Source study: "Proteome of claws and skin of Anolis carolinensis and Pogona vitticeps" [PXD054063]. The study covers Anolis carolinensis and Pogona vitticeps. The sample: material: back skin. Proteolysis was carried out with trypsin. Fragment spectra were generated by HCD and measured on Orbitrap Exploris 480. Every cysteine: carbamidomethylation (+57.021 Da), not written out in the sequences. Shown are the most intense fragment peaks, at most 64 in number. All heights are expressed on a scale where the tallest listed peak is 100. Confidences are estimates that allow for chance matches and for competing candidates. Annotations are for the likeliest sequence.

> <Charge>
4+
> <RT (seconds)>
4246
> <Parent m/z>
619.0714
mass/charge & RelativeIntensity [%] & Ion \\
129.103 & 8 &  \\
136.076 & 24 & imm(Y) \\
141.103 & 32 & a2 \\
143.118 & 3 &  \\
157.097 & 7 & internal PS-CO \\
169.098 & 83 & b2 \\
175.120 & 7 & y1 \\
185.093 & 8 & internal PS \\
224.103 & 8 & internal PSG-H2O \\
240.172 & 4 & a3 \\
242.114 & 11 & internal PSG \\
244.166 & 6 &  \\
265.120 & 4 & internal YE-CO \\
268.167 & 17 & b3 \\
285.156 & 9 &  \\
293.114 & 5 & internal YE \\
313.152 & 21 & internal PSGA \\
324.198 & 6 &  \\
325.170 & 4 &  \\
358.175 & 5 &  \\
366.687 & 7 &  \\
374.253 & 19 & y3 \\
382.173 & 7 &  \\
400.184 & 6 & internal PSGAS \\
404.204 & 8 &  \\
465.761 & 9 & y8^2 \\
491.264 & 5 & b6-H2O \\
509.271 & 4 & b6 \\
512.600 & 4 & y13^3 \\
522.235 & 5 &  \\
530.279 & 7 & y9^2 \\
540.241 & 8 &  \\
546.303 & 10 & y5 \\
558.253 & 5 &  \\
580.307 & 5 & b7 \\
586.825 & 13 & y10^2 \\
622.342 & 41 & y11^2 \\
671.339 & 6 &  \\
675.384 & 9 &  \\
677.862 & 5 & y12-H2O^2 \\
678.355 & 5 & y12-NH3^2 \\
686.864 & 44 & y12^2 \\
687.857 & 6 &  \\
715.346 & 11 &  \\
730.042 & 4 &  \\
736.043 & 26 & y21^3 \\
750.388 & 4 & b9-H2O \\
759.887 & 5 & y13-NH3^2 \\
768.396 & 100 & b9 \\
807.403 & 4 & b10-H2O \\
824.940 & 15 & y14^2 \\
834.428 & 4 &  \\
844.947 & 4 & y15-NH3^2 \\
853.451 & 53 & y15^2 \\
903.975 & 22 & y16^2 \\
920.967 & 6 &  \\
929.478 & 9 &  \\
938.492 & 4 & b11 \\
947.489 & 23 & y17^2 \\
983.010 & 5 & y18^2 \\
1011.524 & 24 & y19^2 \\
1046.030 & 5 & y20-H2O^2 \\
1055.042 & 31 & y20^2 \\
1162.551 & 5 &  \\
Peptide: [Delta:H(2)C(2)]-AAVPSGASTGIYEALELRDGDKAR (85%); alternatively something else (15%)
Mods: an acetaldehyde adduct on the N-terminus
Theoretical neutral mass: 2472.2609 Da
Precursor mass error: -1.8 ppm
Bond coverage: 18 of 23
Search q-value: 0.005
Source protein: Beta-enolase (ENO3, A0ABM5EJR9)
Position in protein: 33-56